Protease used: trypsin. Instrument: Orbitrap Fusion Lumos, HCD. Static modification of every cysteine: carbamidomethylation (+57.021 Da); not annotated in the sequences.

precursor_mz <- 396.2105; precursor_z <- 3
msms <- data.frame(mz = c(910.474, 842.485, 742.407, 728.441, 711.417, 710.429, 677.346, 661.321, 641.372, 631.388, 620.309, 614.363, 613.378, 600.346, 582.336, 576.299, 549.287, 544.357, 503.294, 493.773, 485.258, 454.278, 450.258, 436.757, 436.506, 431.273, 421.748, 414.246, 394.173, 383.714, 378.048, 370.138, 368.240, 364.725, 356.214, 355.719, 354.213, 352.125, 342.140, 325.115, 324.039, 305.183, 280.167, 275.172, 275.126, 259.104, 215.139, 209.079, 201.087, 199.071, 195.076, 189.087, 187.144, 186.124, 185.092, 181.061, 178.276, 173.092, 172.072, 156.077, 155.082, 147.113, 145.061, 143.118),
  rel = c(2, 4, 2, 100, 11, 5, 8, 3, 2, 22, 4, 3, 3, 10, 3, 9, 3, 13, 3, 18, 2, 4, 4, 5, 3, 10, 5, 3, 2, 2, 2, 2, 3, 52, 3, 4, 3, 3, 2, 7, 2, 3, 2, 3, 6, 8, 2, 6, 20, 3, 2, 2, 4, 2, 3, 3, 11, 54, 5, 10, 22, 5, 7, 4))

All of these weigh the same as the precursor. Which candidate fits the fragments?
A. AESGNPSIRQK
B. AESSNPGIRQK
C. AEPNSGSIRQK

A, which is AESGNPSIRQK.

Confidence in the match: firm
Fragment assignments: 728.441 = y6, 173.092 = a2, 364.725 = y6(2+), 631.388 = y5, 201.087 = b2, 493.773 = y9(2+), 544.357 = y4, 711.417 = y6-17, 431.273 = y3, 259.104 = internal SGN, 145.061 = internal SG, 172.072 = internal GN, 421.748 = y7(2+), 710.429 = y6-18, 147.113 = y1, 454.278 = internal PSIR, 355.719 = y6-18(2+), 450.258 = y8(2+), 842.485 = y7, 549.287 = y10-18(2+), 613.378 = y5-18, 275.172 = y2, 414.246 = y3-17, 185.092 = internal PS, 582.336 = internal PSIRQ, 356.214 = y6-17(2+), 614.363 = y5-17, 485.258 = y9-17(2+)